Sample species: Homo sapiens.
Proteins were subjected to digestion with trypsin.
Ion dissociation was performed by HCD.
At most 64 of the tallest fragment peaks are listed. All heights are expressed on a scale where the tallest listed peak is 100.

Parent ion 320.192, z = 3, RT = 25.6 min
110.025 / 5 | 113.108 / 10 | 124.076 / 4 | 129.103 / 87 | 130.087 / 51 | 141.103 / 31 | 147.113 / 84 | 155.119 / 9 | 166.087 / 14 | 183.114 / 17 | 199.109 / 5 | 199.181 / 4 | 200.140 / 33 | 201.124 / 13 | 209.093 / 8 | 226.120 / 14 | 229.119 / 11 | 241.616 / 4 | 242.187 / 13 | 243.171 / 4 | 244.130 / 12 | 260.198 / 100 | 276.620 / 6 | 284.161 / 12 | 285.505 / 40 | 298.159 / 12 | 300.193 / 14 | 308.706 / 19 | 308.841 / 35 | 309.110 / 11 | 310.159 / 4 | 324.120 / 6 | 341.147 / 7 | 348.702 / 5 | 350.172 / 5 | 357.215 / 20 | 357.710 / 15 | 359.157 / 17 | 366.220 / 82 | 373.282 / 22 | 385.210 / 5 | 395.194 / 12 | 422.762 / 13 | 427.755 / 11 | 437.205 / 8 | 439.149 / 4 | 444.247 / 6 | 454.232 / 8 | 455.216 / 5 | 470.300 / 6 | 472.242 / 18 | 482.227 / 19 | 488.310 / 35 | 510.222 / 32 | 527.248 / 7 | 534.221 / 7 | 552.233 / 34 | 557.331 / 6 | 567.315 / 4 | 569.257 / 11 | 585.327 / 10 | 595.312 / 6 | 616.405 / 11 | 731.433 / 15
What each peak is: y1 +K at 147.113, y2 +L at 260.198, y3 +I at 373.282, y4 +D at 488.310, y5 +K at 616.405, y5(2+) at 308.706, y6 +D at 731.433, y6(2+) at 366.220, y7(2+) +L at 422.762, y1-H2O at 129.103, y1-NH3 at 130.087, y2-H2O at 242.187, y2-NH3 at 243.171, y4-H2O at 470.300, y5-NH3(2+) at 300.193, y6-H2O(2+) at 357.215, y6-NH3(2+) at 357.710, b4-NH3 at 454.232, b5-NH3 at 569.257, a2 at 200.140, int LD-CO at 201.124, int LD at 229.119, int DK at 244.130, int DKD at 359.157, int LDKD at 472.242
Proposed peptide: NLDKDILK 0.99
Chemical formula: C42H75N11O14; Share of listed intensity explained: 62%